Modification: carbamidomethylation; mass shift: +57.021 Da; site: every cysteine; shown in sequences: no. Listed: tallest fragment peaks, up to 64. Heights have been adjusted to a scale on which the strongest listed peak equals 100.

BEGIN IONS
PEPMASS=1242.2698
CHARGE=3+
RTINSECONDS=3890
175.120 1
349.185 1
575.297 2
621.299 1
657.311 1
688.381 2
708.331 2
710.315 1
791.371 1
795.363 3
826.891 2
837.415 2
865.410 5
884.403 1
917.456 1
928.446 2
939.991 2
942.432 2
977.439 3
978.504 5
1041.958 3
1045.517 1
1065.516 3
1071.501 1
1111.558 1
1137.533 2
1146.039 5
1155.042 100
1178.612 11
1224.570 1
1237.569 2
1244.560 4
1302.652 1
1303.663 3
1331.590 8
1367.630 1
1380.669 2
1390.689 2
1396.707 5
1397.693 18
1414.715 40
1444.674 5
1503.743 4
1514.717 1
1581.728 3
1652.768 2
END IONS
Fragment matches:
  175.12 y1
  349.19 y3
  621.30 y6
  708.33 y7
  791.37 y15++
  795.36 y8
  826.89 y16++
  884.40 y17++
  942.43 y9
  977.44 y19++
  1041.96 y20++
  1146.04 y22-H2O++
  1155.04 y22++
  1224.57 y23-NH3++
  1244.56 y12
  1331.59 y13
  1444.67 y14
  1581.73 y15
  1652.77 y16
Proposed peptides:
- RLEQEIATYRRLLEGEDAHLSSSQFSSGSQSSR | probable
Intensity explained: 55%; Source protein: Keratin, type I cytoskeletal 14 (KRT14, P02533); Residues: 407-439; Protein's organism: Homo sapiens; Stretches of unproven order: R1-R11, G15-E16, S22-Q24, G28-Q30

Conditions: Sample: Homo sapiens. Conditions of this sample: material: saliva; clinical group: healthy; fraction: 2. The data were collected using HCD fragmentation.